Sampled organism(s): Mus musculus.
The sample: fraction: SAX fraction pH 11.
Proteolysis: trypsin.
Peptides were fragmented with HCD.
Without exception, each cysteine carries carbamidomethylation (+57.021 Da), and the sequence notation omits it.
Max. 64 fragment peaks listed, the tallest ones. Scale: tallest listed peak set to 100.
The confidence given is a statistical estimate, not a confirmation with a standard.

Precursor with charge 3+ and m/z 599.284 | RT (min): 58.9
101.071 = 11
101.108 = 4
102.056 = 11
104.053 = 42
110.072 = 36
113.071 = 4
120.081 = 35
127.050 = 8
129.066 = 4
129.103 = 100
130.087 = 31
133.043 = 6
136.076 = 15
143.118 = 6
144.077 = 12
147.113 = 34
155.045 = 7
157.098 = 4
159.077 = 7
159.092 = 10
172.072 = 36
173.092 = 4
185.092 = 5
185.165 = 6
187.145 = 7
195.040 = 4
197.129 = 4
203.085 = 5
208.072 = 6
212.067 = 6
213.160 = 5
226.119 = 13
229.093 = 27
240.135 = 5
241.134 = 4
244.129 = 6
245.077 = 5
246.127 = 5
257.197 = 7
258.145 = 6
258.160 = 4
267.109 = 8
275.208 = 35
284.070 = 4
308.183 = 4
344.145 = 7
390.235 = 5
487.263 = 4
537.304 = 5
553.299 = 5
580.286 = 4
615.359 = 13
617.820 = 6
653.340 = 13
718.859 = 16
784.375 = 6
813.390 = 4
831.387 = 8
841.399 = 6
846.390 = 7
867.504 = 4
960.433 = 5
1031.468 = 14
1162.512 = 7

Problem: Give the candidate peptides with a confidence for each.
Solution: NGGMMAEGARHFFDKK (near certain, 99%)

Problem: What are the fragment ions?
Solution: internal GA-CO at 101.071; imm(K) at 101.108; imm(E) at 102.056; imm(M) at 104.053; imm(H) at 110.072; imm(F) at 120.081; internal GA at 129.066; y1-H2O at 129.103; y1-NH3 at 130.087; a2 at 144.077; y1 at 147.113; b2-NH3 at 155.045; b2 at 172.072; internal MA at 203.085; b3-NH3 at 212.067; b3 at 229.093; internal DK at 244.129; y2-H2O at 257.197; y2 at 275.208; y3 at 390.235; y4 at 537.304; y9++ at 553.299; y10++ at 617.820; y11++ at 653.340; y12++ at 718.859; y13++ at 784.375; y15++ at 841.399

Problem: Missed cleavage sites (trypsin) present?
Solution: Total missed: 2 (after R10 and K15).

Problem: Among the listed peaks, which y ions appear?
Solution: y1, y2, y3, y4, y9, y10, y11, y12, y13 and y15.